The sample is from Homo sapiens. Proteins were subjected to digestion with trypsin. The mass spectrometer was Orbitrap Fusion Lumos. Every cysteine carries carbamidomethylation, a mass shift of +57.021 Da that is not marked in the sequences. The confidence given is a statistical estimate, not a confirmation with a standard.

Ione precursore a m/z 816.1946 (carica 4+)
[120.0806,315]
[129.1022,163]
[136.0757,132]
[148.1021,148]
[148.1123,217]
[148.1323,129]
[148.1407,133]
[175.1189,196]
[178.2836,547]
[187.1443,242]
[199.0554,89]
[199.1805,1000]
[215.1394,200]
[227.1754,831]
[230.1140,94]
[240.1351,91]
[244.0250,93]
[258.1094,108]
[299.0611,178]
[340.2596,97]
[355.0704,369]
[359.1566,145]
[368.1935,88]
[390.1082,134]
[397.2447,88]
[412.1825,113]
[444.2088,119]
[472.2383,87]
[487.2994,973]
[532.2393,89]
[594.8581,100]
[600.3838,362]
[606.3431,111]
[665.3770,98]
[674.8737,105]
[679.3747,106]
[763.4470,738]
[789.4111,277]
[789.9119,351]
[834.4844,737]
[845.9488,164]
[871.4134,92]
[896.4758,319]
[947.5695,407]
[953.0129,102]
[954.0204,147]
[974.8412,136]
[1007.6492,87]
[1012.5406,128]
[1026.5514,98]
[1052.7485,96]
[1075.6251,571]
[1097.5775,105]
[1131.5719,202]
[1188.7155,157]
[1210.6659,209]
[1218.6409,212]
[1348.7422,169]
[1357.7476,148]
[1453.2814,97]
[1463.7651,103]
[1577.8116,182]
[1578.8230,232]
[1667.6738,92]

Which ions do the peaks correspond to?
* 120.0806 = F immonium
* 136.0757 = Y immonium
* 175.1189 = y1
* 187.1443 = internal IT-CO
* 199.1805 = a2
* 215.1394 = internal IT
* 227.1754 = b2
* 230.1140 = internal TQ
* 258.1094 = internal QE
* 340.2596 = b3
* 359.1566 = internal TQE
* 390.1082 = internal NDC
* 444.2088 = internal TLND
* 472.2383 = internal ITQE
* 487.2994 = y4
* 532.2393 = internal PSAEF
* 594.8581 = y10++
* 600.3838 = y5
* 674.8737 = y11++
* 679.3747 = b12++
* 763.4470 = y6
* 789.4111 = y13++
* 789.9119 = y13++ 13C
* 834.4844 = y7
* 845.9488 = y14++
* 896.4758 = y15++
* 947.5695 = y8
* 953.0129 = y16++
* 974.8412 = y25+++
* 1012.5406 = y26+++
* 1026.5514 = y17++
* 1075.6251 = y9
* 1188.7155 = y10
* 1210.6659 = b11
* 1218.6409 = y21++
* 1348.7422 = y11
* 1357.7476 = b12
* 1463.7651 = y12
* 1577.8116 = y13
* 1578.8230 = y13 13C

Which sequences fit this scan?
ILITQEKPSAEFITLNDCLQLAYLPSKR (0.99)

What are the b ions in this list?
b2, b3, b11 and b12.